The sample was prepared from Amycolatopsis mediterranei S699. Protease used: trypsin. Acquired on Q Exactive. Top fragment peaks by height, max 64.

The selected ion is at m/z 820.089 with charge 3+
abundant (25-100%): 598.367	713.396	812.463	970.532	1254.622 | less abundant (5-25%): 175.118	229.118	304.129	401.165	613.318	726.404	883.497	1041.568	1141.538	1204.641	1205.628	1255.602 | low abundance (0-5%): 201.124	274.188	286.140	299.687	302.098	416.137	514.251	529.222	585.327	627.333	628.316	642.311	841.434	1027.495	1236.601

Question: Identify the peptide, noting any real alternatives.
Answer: VEGDVLLDGENIYASAVDPVQVR (prob. 99%)

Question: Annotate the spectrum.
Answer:
175.118	y1+
274.188	y2+
598.367	y5+
299.687	y5++
713.396	y6+
812.463	y7+
883.497	y8+
970.532	y9+
1041.568	y10+
1204.641	y11+
229.118	b2+
286.140	b3+
401.165	b4+
613.318	b6+
726.404	b7+
841.434	b8+
1027.495	b10+
1141.538	b11+
1254.622	b12+
1236.601	b12-H2O+
201.124	a2+
585.327	a6+
302.098	internal EGD

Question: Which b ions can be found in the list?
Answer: b2, b3, b4, b6, b7, b8, b10, b11 and b12.

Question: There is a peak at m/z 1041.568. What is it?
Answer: m/z 1041.568 is y10+: the last 10 residues (ASAVDPVQVR), charge 1+.

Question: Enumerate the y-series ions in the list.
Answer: y1, y2, y5, y6, y7, y8, y9, y10 and y11.

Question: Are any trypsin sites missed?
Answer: No missed sites.